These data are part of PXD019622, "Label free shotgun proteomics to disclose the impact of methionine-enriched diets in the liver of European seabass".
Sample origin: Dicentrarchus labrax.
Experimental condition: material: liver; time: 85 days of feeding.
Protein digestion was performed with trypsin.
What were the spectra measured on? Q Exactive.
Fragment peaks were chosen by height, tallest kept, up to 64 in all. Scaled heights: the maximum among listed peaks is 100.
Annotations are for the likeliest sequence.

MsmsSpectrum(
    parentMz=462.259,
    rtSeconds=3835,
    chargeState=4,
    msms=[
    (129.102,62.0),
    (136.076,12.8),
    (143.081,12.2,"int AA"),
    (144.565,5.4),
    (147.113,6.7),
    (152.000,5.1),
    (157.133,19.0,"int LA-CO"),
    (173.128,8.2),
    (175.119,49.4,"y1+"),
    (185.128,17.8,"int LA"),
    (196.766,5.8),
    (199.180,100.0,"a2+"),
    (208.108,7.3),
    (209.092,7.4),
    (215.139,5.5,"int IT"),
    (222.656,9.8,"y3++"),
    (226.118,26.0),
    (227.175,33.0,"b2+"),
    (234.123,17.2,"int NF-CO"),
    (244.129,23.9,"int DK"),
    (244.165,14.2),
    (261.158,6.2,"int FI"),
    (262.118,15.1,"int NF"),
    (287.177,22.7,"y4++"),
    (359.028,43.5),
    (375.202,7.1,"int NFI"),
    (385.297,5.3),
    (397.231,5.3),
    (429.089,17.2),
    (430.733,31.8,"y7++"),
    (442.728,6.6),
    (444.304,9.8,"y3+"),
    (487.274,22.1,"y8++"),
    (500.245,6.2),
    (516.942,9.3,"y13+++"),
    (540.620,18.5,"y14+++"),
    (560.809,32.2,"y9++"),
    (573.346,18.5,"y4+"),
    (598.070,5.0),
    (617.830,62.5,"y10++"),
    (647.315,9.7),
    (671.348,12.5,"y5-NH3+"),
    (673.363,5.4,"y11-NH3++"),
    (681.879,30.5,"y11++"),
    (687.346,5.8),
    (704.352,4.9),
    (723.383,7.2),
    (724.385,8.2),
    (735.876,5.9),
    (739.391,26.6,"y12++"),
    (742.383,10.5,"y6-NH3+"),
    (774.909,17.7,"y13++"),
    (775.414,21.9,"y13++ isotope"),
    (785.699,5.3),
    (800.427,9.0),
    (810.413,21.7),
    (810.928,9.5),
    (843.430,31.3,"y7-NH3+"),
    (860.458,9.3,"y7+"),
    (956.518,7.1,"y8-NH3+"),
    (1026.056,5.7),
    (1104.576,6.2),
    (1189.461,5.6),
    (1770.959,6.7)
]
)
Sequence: ILAADKNFITADELRR - 0.99
Chemical formula: C81H136N24O25
Calculated mass: 1845.0108 Da
Measured neutral mass: 1845.007 Da